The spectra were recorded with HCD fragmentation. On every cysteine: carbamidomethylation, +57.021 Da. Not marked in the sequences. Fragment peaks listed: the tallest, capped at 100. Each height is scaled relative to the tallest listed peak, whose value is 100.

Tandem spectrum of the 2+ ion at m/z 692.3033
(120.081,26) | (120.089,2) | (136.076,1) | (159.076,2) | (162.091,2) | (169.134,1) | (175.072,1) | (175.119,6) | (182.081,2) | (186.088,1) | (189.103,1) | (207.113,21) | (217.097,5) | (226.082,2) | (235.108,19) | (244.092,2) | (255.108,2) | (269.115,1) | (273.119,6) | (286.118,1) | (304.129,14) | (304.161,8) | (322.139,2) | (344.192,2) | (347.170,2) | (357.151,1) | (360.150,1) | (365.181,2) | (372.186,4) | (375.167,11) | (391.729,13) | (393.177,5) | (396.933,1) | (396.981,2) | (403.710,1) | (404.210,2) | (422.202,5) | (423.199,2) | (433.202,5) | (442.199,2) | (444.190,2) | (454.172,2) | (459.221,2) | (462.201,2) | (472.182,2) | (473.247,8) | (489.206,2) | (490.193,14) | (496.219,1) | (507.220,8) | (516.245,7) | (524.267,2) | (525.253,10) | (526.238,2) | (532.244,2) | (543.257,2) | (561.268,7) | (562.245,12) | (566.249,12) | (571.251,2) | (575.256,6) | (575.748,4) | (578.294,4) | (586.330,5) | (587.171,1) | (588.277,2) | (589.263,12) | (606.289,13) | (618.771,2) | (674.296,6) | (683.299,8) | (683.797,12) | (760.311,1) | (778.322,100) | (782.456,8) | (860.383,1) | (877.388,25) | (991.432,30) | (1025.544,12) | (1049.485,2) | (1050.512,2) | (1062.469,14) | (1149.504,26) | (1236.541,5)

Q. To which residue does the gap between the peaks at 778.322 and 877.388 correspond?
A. Observed difference: 99.066. Matching residue: valine (V). Residue mass: 99.068.

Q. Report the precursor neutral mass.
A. 1382.592 Da, where the mass equals 2 times (m/z − 1.00728).

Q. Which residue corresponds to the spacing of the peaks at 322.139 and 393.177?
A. The peaks are 71.038 apart, matching alanine (A) with residue mass 71.037.

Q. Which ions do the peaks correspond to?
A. [(175.119, "y1 +R"), (304.161, "y2 +E"), (433.202, "y3 +E"), (562.245, "y4 +E"), (778.322, "y6 +SE"), (877.388, "y7 +V"), (991.432, "y8 +N"), (496.219, "y8^2"), (1062.469, "y9 +A"), (1149.504, "y10 +S"), (575.256, "y10^2"), (1236.541, "y11 +S"), (618.771, "y11^2"), (235.108, "b2 +FS"), (322.139, "b3 +S"), (393.177, "b4 +A"), (507.220, "b5 +N"), (606.289, "b6 +V"), (760.311, "y6-H2O"), (566.249, "y10-H2O^2"), (217.097, "b2-H2O"), (304.129, "b3-H2O"), (375.167, "b4-H2O"), (489.206, "b5-H2O"), (490.193, "b5-NH3"), (588.277, "b6-H2O"), (589.263, "b6-NH3"), (207.113, "a2"), (365.181, "a4"), (578.294, "a6"), (683.299, "precursor-H2O^2"), (683.797, "precursor-NH3^2"), (159.076, "SA internal"), (175.072, "SS internal"), (186.088, "AN internal"), (255.108, "SAN-H2O internal"), (273.119, "SAN internal"), (360.150, "SSAN internal"), (372.186, "SANV internal"), (120.081, "imm. F")]

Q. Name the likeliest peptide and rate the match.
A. FSSANVSEEEER 99%